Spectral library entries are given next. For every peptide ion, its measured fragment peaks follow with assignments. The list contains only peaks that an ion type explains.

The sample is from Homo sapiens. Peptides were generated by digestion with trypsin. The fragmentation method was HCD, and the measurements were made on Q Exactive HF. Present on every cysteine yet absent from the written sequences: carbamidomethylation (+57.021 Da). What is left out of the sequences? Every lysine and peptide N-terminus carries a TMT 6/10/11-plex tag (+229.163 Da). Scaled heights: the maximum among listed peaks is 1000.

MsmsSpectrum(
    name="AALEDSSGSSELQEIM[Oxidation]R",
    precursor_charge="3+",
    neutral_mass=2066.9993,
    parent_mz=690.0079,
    mz=[158.0923, 175.1189, 230.1701, 258.1560, 273.2118, 301.2069, 322.1537, 371.2399, 372.2441, 435.2386, 457.3329, 485.3279, 500.2820, 564.2811, 614.3706, 628.3411, 692.3397, 729.3974, 741.4246, 798.4188, 805.4233, 816.4299, 870.4656, 957.4988, 1101.5536],
    abundance=[185, 599, 766, 201, 134, 325, 139, 237, 837, 120, 120, 934, 281, 152, 680, 404, 171, 1000, 467, 280, 140, 256, 167, 199, 134],
    ion=["y(1)-NH3", "y(1)", "intact tag", "y(2)-CH4SO", "a(1)", "b(1)", "y(2)", "y(3)-CH4SO", "b(2)", "y(3)", "a(3)", "b(3)", "y(4)-CH4SO", "y(4)", "b(4)", "y(5)-CH4SO", "y(5)", "b(5)", "y(6)-CH4SO", "b(6)-H2O", "y(6)", "b(6)", "y(7)-CH4SO", "y(8)-CH4SO", "y(10)-CH4SO"]
)
Estimated probability: 99%

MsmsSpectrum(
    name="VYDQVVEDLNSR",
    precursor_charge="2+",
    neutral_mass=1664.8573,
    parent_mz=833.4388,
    mz=[112.0872, 136.0757, 158.0924, 175.1190, 200.1393, 201.1233, 202.0824, 228.1342, 229.1180, 230.1703, 244.0928, 245.0768, 245.1244, 262.1510, 301.2434, 329.2381, 343.1609, 344.1453, 359.1671, 376.1945, 407.1561, 464.3073, 471.2671, 472.2515, 489.2778, 492.3017, 506.2245, 587.2791, 604.3047, 607.3290, 707.3925, 733.3466, 735.3872, 824.9283, 931.4829, 933.5253, 1041.5314, 1042.5157, 1059.5432, 1062.5692, 1174.5719, 1177.5927, 1337.6316],
    abundance=[66, 100, 118, 246, 28, 64, 30, 42, 59, 1000, 49, 41, 87, 69, 353, 292, 55, 101, 94, 54, 77, 42, 31, 40, 653, 119, 40, 43, 154, 539, 82, 39, 445, 31, 65, 95, 59, 78, 207, 29, 84, 132, 145],
    ion=["immonium R-NH3", "immonium Y", "y(1)-NH3", "y(1)", "internal QV-CO", "internal VE-CO", "internal NS", "internal QV", "internal VE", "intact tag", "internal DQ", "internal ED", "y(2)-NH3", "y(2)", "a(1)", "b(1)", "internal DQV", "internal VED", "y(3)-NH3", "y(3)", "internal YDQ", "a(2)", "y(4)-H2O", "y(4)-NH3", "y(4)", "b(2)", "internal YDQV", "y(5)-NH3", "y(5)", "b(3)", "a(4)", "y(6)", "b(4)", "parent-NH3 2+", "y(8)", "b(6)", "y(9)-H2O", "y(9)-NH3", "y(9)", "b(7)", "y(10)", "b(8)", "y(11)"]
)
Estimated probability: 99%

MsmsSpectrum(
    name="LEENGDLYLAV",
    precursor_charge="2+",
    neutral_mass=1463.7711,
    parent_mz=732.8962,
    mz=[118.0864, 136.0757, 157.1335, 185.1282, 189.1234, 201.1232, 229.1182, 230.1701, 244.0932, 249.1597, 277.1546, 315.2590, 343.2541, 444.3021, 472.2973, 583.3334, 601.3414, 687.3904, 715.3840, 772.4054, 869.4221, 870.4070, 887.4327, 972.5239, 1000.5168, 1135.5833, 1163.5802],
    abundance=[30, 569, 46, 48, 58, 21, 21, 81, 15, 50, 33, 28, 32, 13, 88, 12, 54, 12, 33, 40, 28, 33, 1000, 40, 280, 47, 66],
    ion=["y(1)", "immonium Y", "internal LA-CO", "internal LA", "y(2)", "internal DL-CO", "internal DL", "intact tag", "internal EN", "internal LY-CO", "internal LY", "a(1)", "b(1)", "a(2)", "b(2)", "b(3)-H2O", "b(3)", "a(4)", "b(4)", "b(5)", "b(6)-H2O", "b(6)-NH3", "b(6)", "a(7)", "b(7)", "a(8)", "b(8)"]
)
Estimated probability: 99%

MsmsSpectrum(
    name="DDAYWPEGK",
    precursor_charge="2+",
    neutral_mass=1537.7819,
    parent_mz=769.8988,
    mz=[136.0757, 159.0917, 230.1699, 284.1234, 345.1966, 376.2755, 433.2969, 460.2237, 503.2661, 531.2611, 544.3283, 562.3400, 641.3811, 659.3923, 666.3293, 694.3242, 828.4408, 845.4716, 852.4084, 880.4038, 1008.5320, 1079.5721, 1194.5905],
    abundance=[111, 99, 667, 28, 209, 187, 428, 961, 117, 718, 34, 99, 40, 1000, 481, 741, 34, 198, 271, 193, 38, 53, 28],
    ion=["immonium Y", "immonium W", "intact tag", "internal PEG", "b(1)", "y(1)", "y(2)", "b(2)", "a(3)", "b(3)", "y(3)-H2O", "y(3)", "y(4)-H2O", "y(4)", "a(4)", "b(4)", "y(5)-NH3", "y(5)", "a(5)", "b(5)", "y(6)", "y(7)", "y(8)"]
)
Estimated probability: 99%